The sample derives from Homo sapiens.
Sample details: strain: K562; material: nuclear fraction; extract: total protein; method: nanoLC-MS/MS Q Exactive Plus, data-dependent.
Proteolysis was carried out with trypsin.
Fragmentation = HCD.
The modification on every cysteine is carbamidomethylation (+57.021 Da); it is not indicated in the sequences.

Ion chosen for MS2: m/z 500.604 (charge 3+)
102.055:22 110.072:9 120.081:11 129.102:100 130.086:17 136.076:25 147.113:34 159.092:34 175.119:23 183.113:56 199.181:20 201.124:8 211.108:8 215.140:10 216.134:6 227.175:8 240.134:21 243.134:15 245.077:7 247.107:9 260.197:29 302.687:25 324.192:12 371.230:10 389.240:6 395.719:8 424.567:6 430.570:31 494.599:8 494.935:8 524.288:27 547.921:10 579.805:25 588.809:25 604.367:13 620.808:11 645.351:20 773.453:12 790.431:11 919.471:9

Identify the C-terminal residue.
K = lysine.

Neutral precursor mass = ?
A neutral mass of 1498.790 Da follows from (m/z − 1.00728) × 3.

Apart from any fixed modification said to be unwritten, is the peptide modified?
Yes. Reportable: cyclisation to pyroglutamate on the N-terminus.

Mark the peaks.
imm. E 102.055 | y1-H2O 129.102 | y1-NH3 130.086 | y1 147.113 | a2 183.113 | b2 211.108 | internal-LE-CO 215.140 | internal-SK 216.134 | internal-LE 243.134 | y2 260.197 | y5 2+ 302.687 | b3 324.192 | y3-H2O 371.230 | y3 389.240 | y7 2+ 395.719 | y11 3+ 430.570 | prec-H2O 3+ 494.599 | prec-H2O 3+ iso1 494.935 | y9 2+ 524.288 | y10-H2O 2+ 579.805 | y10 2+ 588.809 | y5 604.367 | b11 2+ 620.808 | y11 2+ 645.351 | y7 790.431 | y8 919.471

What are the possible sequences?
1) [-17.0265]-QVLEKEGESKELK | confident